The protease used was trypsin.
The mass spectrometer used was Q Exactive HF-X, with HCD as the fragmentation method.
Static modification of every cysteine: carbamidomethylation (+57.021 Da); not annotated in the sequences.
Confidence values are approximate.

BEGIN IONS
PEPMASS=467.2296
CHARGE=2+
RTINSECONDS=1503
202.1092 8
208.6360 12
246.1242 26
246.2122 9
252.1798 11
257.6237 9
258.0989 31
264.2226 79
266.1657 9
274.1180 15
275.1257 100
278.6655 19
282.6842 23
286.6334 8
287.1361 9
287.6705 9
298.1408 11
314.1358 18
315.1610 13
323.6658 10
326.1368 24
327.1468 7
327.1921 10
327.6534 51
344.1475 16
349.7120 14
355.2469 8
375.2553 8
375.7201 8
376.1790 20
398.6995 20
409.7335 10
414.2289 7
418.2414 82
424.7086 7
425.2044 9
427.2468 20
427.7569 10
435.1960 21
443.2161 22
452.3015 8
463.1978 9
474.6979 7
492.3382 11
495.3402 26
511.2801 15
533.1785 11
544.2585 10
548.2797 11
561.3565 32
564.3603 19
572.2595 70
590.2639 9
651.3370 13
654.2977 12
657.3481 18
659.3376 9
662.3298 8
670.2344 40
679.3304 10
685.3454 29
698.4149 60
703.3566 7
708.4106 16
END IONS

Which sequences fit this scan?
HHS(+79.97)VEIK(+4.03) [secure]

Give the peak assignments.
246.2122 [y2-H2O], 264.2226 [y2], 275.1257 [b2], 286.6334 [b5-H3PO4++], 344.1475 [b3-H3PO4], 349.7120 [y6-H3PO4++], 375.2553 [y3-H2O], 398.6995 [y6++], 418.2414 [p-H3PO4++], 443.2161 [b4-H3PO4], 492.3382 [y4], 533.1785 [HS(+79.97)VE internal], 561.3565 [y5-H3PO4], 572.2595 [b5-H3PO4], 659.3376 [y5], 670.2344 [b5], 685.3454 [b6-H3PO4], 698.4149 [y6-H3PO4]

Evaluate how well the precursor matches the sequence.
Computed m/z 467.2282, giving +3.0 ppm error.